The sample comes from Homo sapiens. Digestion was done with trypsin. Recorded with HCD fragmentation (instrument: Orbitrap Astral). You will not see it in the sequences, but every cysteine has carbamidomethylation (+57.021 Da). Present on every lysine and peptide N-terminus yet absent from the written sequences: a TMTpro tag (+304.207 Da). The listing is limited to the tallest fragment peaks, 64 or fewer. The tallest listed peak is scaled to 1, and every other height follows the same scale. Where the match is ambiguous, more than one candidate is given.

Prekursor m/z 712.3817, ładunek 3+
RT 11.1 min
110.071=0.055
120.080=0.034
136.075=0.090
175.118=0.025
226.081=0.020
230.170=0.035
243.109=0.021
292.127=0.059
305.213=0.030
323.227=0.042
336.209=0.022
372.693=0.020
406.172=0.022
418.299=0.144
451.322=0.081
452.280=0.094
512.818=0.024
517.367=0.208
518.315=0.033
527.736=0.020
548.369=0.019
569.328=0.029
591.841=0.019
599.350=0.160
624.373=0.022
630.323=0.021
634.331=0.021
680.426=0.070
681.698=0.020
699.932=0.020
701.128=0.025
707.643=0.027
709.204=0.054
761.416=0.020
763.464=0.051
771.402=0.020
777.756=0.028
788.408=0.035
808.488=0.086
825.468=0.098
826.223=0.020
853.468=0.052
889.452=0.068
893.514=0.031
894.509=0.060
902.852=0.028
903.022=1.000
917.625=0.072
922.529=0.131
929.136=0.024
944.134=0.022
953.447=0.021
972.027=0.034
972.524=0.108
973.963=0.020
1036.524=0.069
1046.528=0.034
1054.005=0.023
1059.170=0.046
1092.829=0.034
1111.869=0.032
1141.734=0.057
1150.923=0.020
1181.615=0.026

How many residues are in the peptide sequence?
Residues: 15.

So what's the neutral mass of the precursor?
(m/z − 1.00728) × 3 = 2134.123 Da.

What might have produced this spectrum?
LVYQNIFTAM[+15.9949]QAM[+15.9949]IR
Confidence: 99%
Could also be: nothing close

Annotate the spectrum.
immonium F (120.080), immonium Y (136.075), y1 (175.118), cleaved tag (305.213), int YQN (406.172), b1 (418.299), b2 (517.367), y5 (634.331), b3 (680.426), y7-CH4SO (788.408), b4 (808.488), y8-CH4SO (889.452), b5 (922.529), y8 (953.447), y9-CH4SO (1036.524)

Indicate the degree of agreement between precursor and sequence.
The calculated m/z is 712.3819, so the error is -0.3 ppm.

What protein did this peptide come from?
Guanine nucleotide-binding protein subunit alpha-11 (GNA11, P29992), residues 78 to 92 (shared; other genes: 2).

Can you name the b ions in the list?
b1, b2, b3, b4 and b5.